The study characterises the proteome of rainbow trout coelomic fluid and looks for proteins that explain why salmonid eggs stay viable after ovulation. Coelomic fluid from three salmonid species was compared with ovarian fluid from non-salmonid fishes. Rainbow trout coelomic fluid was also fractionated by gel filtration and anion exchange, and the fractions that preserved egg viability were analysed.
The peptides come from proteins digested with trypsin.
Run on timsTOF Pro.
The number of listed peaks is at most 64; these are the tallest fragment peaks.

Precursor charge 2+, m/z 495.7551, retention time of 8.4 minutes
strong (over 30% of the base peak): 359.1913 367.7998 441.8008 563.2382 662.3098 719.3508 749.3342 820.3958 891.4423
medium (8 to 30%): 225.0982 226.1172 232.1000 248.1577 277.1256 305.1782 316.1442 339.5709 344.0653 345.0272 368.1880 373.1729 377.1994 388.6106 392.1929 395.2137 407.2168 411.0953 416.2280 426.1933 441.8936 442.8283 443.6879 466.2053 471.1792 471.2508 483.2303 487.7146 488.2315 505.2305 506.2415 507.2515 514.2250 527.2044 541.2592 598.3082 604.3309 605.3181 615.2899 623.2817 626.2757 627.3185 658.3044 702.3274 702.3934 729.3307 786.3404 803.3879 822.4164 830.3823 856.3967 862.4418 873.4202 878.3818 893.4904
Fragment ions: y7 (820.3958), y8 (891.4423), y6 (719.3508), y3-H2O (359.1913), y6-NH3 (702.3274), y4-H2O (488.2315), y4 (506.2415), y3 (377.1994), y2 (248.1577), b4-H2O (368.1880), y5 (605.3181), y8-H2O (873.4202)
ID: VATNVEETK
Confidence: secure
Bonds covered: 7 of 8
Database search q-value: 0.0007
Protein match: Apolipoprotein A-Ib (apoa1b, A0A8C9ZIM2)
Position in protein: 170-178
Measured neutral mass: 989.496 Da
Residues whose order the peaks leave open: T8-K9